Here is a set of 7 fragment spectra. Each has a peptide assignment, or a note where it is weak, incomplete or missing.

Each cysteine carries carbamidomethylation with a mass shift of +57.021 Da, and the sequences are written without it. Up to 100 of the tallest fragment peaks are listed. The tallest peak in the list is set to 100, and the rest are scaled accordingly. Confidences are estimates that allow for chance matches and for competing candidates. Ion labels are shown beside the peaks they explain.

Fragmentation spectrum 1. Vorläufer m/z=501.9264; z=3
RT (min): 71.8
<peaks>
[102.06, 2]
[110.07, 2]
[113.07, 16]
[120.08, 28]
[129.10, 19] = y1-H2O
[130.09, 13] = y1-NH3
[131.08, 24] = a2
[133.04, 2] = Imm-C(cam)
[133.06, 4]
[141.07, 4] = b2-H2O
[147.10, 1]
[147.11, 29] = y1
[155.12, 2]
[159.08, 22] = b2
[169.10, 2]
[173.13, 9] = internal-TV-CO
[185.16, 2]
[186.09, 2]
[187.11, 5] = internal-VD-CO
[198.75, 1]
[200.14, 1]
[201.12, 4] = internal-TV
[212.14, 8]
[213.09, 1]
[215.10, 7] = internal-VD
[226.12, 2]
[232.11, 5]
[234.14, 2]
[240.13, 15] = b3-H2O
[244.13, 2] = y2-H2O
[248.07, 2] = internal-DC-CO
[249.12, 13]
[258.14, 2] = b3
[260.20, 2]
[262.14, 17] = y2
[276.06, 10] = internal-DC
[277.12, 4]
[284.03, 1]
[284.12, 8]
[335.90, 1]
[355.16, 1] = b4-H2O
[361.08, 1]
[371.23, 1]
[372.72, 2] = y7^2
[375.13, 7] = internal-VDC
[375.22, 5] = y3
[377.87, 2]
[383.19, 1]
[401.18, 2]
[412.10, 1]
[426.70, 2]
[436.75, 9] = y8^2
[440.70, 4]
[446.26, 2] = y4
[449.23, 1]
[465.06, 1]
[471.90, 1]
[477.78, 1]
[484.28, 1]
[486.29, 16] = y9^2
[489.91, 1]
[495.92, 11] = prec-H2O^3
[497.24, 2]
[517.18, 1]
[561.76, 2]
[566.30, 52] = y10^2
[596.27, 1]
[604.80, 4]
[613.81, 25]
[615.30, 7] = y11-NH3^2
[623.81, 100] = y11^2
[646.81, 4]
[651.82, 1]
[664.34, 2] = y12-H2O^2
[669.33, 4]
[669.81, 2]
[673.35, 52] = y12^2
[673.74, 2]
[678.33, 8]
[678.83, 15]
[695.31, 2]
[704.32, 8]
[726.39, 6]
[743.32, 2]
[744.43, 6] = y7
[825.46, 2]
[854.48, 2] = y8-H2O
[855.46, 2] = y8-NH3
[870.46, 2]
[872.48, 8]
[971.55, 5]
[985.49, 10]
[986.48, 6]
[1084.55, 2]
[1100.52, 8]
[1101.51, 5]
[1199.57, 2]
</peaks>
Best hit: GTVDCVQARAALDK
Match confidence: very strong, 99%
Molecular formula: C61H106N20O22S
Matched intensity: 63%
Neutral mass: 1502.757 Da

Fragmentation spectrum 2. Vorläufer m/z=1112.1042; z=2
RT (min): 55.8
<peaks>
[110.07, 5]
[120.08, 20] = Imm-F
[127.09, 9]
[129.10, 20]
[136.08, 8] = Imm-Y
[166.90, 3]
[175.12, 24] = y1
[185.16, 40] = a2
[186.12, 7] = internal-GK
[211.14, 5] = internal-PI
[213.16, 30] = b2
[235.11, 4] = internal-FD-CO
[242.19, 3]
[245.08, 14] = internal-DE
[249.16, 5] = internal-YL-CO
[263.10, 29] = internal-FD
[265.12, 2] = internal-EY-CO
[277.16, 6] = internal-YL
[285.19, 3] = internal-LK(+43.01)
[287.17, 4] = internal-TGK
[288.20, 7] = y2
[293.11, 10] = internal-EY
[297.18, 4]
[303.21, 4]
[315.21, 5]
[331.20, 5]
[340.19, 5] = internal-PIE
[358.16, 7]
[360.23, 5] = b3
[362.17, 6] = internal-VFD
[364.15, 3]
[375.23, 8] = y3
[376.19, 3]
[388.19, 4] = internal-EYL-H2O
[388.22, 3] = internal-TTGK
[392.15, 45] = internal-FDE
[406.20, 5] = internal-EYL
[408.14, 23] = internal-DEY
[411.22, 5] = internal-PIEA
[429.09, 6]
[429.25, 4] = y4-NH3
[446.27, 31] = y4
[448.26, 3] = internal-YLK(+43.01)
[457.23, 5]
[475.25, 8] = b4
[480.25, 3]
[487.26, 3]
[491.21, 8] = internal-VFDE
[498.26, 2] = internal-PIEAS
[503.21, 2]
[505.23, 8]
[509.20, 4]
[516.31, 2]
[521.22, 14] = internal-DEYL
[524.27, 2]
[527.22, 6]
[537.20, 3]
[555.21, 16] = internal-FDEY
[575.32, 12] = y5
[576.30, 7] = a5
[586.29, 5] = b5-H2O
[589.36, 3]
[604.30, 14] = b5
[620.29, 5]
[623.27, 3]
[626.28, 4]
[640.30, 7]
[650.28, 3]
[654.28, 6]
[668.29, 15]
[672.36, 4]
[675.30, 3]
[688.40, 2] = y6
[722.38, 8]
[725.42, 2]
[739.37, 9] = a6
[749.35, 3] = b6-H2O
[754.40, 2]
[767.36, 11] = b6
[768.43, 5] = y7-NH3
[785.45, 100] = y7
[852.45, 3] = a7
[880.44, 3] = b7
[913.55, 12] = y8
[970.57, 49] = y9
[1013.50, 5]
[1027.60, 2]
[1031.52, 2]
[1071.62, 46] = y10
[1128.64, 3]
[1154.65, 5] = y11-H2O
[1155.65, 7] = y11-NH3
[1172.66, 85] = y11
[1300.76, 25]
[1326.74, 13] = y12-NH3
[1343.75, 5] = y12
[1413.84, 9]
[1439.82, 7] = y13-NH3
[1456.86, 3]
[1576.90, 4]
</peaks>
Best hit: LVFDEYLK(+43.01)TTGKPIEASIR
Match confidence: very strong, 99%
Molecular formula: C101H163N25O31
Matched intensity: 78%
Neutral mass: 2222.194 Da

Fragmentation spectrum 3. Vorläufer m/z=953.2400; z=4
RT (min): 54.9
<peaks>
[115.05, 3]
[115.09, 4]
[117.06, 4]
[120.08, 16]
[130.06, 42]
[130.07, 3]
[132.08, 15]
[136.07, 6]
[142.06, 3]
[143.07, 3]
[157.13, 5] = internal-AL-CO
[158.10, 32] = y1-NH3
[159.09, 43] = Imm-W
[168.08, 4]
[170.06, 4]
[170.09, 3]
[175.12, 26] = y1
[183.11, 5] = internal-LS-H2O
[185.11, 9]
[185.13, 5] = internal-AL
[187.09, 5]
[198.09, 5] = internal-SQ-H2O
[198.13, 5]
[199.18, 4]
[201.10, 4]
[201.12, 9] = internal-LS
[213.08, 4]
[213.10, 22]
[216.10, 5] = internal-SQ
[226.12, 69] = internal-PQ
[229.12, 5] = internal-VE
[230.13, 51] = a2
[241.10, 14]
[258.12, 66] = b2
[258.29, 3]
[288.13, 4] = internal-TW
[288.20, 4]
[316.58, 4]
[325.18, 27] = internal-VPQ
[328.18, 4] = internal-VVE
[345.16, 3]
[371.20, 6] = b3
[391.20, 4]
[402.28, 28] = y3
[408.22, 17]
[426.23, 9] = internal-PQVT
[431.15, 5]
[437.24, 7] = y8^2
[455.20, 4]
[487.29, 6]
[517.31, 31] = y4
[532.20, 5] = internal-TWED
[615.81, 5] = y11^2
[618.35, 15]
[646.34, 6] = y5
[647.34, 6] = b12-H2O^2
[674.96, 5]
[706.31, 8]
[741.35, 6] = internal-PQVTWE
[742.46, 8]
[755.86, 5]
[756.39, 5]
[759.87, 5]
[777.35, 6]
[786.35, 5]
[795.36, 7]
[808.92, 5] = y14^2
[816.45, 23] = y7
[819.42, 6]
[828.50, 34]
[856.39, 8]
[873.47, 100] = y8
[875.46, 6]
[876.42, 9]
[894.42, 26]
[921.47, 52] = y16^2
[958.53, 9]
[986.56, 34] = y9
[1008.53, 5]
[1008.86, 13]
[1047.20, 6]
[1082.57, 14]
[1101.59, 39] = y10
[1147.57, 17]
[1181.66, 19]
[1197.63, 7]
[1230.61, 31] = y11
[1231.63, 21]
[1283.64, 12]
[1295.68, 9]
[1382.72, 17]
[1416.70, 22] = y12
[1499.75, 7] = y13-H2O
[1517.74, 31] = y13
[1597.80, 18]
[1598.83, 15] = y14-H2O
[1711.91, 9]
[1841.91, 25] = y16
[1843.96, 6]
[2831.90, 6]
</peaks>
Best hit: WALSQSNPSALRETVVEVPQVTWEDIGGLEDVKR picked at isotope +1
Match confidence: strong, 90%
Molecular formula: C168H266N46O55
Matched intensity: 60%
Neutral mass: 3808.931 Da (M+1 peak)

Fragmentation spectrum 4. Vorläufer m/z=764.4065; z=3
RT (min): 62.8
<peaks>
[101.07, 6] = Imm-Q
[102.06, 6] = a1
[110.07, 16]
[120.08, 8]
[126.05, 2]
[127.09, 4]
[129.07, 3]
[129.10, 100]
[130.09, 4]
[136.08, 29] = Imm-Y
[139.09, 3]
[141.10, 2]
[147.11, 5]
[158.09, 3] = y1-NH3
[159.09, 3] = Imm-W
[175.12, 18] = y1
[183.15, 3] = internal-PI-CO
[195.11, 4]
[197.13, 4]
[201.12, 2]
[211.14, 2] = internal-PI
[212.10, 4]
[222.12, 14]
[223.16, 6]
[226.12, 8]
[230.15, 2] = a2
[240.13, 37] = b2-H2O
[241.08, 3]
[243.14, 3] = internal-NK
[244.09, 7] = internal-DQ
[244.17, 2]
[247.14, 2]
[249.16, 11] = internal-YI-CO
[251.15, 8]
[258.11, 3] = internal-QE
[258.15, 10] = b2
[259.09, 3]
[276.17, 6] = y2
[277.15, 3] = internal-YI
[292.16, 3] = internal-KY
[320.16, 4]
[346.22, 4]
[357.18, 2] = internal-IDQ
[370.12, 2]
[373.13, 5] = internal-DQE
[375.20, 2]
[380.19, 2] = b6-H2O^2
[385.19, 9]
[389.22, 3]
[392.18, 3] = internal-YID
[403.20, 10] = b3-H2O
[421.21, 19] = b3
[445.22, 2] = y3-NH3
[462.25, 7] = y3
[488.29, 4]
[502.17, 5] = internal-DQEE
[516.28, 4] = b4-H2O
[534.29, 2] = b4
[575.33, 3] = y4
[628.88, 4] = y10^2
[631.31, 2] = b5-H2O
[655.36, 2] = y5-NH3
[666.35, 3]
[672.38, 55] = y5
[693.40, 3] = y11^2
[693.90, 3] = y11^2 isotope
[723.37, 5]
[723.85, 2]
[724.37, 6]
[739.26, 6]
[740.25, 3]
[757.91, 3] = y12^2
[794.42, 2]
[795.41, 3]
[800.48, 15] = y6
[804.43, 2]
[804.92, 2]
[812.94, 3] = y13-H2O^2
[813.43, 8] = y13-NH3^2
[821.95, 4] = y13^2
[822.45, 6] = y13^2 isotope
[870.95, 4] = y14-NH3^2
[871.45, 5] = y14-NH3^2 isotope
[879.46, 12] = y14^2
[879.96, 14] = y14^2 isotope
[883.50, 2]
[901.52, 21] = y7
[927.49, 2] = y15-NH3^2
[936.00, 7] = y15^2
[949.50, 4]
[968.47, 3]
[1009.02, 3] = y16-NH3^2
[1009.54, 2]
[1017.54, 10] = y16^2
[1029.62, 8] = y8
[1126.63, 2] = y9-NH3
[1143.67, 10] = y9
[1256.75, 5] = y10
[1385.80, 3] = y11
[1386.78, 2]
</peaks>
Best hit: EKYIDQEELNKTKPIWTR
Match confidence: very strong, 99%
Molecular formula: C103H163N27O32
Matched intensity: 61%
Neutral mass: 2290.198 Da

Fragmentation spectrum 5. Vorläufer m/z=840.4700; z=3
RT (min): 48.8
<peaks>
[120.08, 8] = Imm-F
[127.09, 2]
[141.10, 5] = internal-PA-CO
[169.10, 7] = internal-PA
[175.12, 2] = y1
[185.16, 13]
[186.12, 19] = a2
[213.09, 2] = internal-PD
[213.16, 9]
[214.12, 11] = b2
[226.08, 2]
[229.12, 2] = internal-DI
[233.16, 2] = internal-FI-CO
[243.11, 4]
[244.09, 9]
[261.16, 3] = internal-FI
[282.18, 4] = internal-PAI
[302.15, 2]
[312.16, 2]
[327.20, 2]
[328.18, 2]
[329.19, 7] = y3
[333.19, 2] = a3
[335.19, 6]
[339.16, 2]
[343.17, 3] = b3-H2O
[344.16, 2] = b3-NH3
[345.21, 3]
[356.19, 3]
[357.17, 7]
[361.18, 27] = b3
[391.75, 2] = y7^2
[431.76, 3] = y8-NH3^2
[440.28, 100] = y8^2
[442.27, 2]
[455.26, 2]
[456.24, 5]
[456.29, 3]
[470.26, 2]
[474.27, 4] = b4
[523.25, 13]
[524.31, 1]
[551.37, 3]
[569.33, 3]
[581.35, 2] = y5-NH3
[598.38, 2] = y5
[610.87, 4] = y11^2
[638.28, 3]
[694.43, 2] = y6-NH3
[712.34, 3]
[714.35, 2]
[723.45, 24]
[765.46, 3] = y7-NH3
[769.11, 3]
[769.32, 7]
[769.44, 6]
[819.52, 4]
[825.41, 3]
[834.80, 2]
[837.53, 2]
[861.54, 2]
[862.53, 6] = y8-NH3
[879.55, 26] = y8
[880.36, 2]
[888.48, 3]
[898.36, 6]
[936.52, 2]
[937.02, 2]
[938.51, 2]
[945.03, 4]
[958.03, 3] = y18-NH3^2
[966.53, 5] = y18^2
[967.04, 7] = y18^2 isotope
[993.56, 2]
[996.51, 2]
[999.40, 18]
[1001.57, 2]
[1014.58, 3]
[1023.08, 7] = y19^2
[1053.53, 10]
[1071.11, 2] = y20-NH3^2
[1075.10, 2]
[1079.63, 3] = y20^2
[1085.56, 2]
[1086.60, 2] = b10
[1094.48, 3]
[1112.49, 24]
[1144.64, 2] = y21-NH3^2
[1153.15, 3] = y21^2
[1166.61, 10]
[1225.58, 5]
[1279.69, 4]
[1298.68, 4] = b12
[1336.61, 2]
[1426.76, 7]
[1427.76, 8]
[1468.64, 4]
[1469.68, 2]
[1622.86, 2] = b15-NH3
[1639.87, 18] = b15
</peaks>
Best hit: NVFIIGATNRPDIIDPAILRPGR picked at isotope +1
Match confidence: strong, 90%
Molecular formula: C113H188N34O31
Matched intensity: 52%
Neutral mass: 2518.388 Da (M+1 peak)

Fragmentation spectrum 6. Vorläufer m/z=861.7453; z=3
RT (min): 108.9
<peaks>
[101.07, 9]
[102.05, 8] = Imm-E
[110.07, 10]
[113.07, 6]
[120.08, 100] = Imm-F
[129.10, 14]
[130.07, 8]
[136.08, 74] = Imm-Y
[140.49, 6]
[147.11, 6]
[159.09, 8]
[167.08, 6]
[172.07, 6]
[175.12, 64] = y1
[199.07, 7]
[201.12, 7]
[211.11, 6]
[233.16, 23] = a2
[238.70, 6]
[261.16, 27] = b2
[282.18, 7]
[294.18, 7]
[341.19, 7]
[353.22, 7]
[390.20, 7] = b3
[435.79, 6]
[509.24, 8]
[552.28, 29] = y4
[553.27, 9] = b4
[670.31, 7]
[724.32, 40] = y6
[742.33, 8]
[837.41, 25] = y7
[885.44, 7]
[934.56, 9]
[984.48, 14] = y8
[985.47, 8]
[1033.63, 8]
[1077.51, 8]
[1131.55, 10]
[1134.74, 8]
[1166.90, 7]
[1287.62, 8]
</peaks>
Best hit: LFEYGGFPPEAN(+0.98)YLFLGDYVDR
Match confidence: weak, 55%
Other contenders: LFEYGGFPPEANYLFLGDYVDR picked at isotope +1 (very weak, 35%)
Neutral mass: 2582.214 Da

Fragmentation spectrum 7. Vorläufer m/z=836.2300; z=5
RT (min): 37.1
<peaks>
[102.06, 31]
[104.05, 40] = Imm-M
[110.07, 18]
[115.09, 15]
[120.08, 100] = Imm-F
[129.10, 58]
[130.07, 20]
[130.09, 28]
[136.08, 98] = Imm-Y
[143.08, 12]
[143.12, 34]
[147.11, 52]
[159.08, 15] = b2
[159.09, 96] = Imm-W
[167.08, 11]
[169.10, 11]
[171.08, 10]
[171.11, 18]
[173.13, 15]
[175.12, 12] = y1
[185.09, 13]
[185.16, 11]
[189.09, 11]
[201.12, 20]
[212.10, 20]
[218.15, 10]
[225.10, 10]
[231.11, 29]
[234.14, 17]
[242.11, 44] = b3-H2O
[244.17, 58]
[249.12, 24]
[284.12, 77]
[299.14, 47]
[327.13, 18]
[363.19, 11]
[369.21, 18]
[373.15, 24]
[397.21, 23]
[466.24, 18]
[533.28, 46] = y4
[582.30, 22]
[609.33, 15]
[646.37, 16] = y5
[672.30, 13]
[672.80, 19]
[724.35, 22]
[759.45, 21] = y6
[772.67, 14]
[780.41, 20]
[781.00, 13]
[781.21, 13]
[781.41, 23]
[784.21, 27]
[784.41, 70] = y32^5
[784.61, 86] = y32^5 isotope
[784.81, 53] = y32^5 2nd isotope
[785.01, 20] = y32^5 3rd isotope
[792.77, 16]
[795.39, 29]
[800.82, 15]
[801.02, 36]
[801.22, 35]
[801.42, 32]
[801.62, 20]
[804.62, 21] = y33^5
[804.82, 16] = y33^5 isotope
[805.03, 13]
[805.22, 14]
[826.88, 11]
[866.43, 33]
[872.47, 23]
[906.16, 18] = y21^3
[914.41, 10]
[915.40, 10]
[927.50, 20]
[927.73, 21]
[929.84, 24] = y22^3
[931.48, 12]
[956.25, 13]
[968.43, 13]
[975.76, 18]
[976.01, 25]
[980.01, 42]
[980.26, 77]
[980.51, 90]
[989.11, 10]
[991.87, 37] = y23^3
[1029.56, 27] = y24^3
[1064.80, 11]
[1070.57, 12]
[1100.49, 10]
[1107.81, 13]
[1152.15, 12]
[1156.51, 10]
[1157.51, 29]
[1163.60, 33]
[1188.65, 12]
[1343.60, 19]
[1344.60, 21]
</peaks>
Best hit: ASTPNGYDN(+0.98)GIIWATWKTRWYSMKKTTMKIIPFNR
Match confidence: weak, 45%
Other contenders: ASTPN(+0.98)GYDNGIIWATWKTRWYSMKKTTMKIIPFNR (weak, 40%); other (very weak, 15%)
Neutral mass: 4176.114 Da

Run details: Derived from Homo sapiens. Protease used: trypsin. Note that fragmentation was by HCD.